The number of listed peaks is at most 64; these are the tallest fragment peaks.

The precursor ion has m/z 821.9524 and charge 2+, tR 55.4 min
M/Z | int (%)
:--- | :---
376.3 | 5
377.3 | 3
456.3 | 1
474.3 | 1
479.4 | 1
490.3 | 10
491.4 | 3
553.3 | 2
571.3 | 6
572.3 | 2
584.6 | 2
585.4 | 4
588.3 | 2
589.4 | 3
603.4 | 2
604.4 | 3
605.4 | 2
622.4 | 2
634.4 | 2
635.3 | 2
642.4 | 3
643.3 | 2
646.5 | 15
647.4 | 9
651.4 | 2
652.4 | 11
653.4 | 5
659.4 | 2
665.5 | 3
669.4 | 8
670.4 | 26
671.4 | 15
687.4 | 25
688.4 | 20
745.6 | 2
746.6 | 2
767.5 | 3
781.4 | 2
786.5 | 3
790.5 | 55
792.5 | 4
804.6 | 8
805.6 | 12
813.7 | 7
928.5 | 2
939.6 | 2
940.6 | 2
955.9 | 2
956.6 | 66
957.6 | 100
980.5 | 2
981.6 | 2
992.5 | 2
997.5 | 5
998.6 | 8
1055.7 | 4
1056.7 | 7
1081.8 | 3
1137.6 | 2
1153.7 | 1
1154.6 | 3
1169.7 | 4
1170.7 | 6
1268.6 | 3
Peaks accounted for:
* 956.6 = y(7)
* 670.4 = b(7)-NH3
* 687.4 = b(7)
* 646.5 = y(4)
* 671.4 = b(7)-NH3 13C
* 490.3 = y(2)
* 669.4 = b(7)-H2O
* 571.3 = b(6)-NH3
* 376.3 = y(1)
* 997.5 = b(10)
* 1169.7 = y(9)
* 1055.7 = y(8)
* 585.4 = y(9)++
* 491.4 = y(2) 13C
* 767.5 = b(8)-NH3
* 589.4 = y(3)
* 588.3 = b(6)
* 980.5 = b(10)-NH3
* 745.6 = y(5)
* 456.3 = b(5)-H2O
* 474.3 = b(5)
First choice: SGSLENVPNVGVNK[+229.1629] (99%)
Monoisotopic mass: 1641.8889 Da
Explained intensity: 40%
Protein match: Biliverdin reductase A (BLVRA, P53004)
Protein positions: 235-248
Taxon: Homo sapiens

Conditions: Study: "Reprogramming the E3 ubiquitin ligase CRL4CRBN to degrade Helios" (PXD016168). The sample was prepared from Homo sapiens. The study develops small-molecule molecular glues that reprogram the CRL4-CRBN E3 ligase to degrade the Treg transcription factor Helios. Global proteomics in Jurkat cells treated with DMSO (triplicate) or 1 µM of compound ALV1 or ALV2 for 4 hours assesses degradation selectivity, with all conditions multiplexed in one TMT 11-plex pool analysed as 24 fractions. Conditions of this sample: run type: fraction series; strain: Jurkat; material: cells; health: T-cell acute lymphoblastic leukemia cell line; time: 4 hours; tmt channels: vehicle (DMSO) x3, ALV1 1 µM, ALV2 1 µM; fraction: 9. The peptides come from proteins digested with trypsin. Acquisition: CID on Orbitrap Fusion Lumos. MS2 resolution: low (0.5 m/z tolerance).